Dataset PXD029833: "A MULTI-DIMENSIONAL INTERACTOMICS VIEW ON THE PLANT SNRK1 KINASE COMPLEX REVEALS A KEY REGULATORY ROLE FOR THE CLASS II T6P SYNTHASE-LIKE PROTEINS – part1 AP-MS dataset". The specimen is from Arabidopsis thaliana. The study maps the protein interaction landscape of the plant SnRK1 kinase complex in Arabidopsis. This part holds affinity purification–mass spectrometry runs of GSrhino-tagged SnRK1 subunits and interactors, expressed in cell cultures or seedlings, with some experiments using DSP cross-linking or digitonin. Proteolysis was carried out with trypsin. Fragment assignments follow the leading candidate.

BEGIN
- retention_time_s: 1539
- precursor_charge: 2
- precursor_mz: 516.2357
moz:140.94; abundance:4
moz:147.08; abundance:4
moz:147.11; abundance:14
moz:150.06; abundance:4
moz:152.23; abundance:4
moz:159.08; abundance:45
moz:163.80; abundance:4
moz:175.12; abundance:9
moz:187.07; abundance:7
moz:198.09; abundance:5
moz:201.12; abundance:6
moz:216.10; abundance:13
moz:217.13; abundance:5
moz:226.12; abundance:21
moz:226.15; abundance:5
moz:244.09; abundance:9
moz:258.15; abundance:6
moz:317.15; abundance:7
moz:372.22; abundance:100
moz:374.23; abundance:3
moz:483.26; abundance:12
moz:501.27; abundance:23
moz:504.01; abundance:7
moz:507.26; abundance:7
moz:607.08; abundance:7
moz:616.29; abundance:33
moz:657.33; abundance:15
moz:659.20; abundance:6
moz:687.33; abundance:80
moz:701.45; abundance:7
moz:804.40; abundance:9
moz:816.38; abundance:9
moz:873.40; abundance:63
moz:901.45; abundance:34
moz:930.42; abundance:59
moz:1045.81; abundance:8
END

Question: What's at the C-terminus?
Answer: Lysine, i.e. K.

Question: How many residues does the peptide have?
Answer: The peptide has 10 residues.

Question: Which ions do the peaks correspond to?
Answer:
- 147.11: y(1)+
- 159.08: b(2)+
- 187.07: int(GE)
- 198.09: b(3)-H2O+
- 216.10: b(3)+
- 226.12: int(PQ)
- 244.09: int(GGE)
- 258.15: y(2)-NH3+
- 372.22: y(3)+
- 483.26: y(4)-H2O+
- 501.27: y(4)+
- 616.29: y(5)+
- 687.33: y(6)+
- 816.38: y(7)+
- 873.40: y(8)+
- 930.42: y(9)+

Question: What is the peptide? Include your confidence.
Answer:
  TGGEADEPQK, firm, 99%

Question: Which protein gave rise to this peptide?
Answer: (thale cress) hypothetical protein (AT9943_LOCUS12631, A0A7G2ENE9), residues 61 to 70; the same sequence is also encoded elsewhere (other genes: 3).

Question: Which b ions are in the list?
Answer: b2 and b3.